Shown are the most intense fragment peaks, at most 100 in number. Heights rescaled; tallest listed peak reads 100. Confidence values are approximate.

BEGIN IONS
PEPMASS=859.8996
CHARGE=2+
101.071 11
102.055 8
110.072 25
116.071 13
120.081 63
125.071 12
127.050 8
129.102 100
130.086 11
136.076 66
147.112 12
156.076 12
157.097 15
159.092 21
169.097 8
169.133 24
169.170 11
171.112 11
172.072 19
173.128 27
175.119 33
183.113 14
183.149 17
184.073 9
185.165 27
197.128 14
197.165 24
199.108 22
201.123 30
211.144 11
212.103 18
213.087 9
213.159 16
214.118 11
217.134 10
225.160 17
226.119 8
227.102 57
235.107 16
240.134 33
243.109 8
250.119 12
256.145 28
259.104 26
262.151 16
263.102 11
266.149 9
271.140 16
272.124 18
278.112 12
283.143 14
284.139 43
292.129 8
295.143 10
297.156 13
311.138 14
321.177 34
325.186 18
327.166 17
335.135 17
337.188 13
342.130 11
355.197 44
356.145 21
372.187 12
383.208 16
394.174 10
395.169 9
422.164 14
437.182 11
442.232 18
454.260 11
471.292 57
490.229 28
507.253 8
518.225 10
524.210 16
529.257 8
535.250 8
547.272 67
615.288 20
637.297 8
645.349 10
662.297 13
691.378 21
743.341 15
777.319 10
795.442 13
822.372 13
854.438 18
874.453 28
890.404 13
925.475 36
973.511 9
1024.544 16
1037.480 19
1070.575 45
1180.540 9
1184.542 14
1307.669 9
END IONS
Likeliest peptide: LSGNYFFLDDPEKSS
Conf.: almost certain, 99%
Modifications: none
Precursor error: +0.6 ppm
Intensity explained: 31%
Cleavages seen: 9 of 14
Order not fixed by the main ion series: L1-S2, G3-N4, P11-E12, K13-S15
Assignments:
E immonium 102.055
F immonium 120.081
Y immonium 136.076
a2+ 173.128
b2-H2O+ 183.113
b2+ 201.123
b3-H2O+ 240.134
int SGN 259.104
y3+ 321.177
int GNY 335.135
int PEK-H2O 337.188
int DPE 342.130
int PEK 355.197
b4+ 372.187
int SGNY 422.164
int PEKS 442.232
a5+ 507.253
b5-NH3+ 518.225
y5-H2O+ 529.257
b5+ 535.250
y5+ 547.272
y6+ 662.297
y7+ 777.319
y8+ 890.404
y9+ 1037.480
y10+ 1184.542

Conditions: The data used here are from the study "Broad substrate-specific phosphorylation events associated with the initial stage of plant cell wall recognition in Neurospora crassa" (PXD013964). Sample origin: Neurospora crassa. Recorded for this sample: strain: FGSC 2489; genotype: wild type; medium: Vogel's salts, pre-grown on 2% sucrose; treatment: glucomannodextrins; dose: 2 mM; time: 2 minute. Proteins were digested with trypsin. The experiment used Q Exactive as its mass spectrometer.